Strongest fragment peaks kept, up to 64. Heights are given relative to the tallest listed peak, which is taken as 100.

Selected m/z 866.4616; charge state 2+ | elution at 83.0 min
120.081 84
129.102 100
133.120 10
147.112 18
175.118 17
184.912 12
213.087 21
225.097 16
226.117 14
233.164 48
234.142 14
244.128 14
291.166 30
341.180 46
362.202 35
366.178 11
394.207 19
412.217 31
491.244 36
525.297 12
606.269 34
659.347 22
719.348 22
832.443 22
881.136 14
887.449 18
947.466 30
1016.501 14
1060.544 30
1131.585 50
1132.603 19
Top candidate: FLPDKAIDLIDEAGSK - 0.80 or FLPDKAIDLLDEAGSK - 0.15
Observed mass: 1730.909 Da
Marked peaks (best match):
- immonium F, 120.081
- y1-H2O, 129.102
- y1, 147.112
- int PD, 213.087
- a2, 233.164
- y2, 234.142
- int DK, 244.128
- y3, 291.166
- int PDK, 341.180
- y4, 362.202
- int PDKA, 412.217
- y5, 491.244
- int PDKAI, 525.297
- y6, 606.269
- y7, 719.348
- y8, 832.443
- y9, 947.466
- y10, 1060.544
- y11, 1131.585

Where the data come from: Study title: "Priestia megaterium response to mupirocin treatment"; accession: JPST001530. The sample comes from Priestia megaterium NBRC 15308 = ATCC 14581. Recorded for this sample: strain: NBRC 15308 (ATCC 14581). Enzyme: trypsin. Instrument of acquisition: Q Exactive.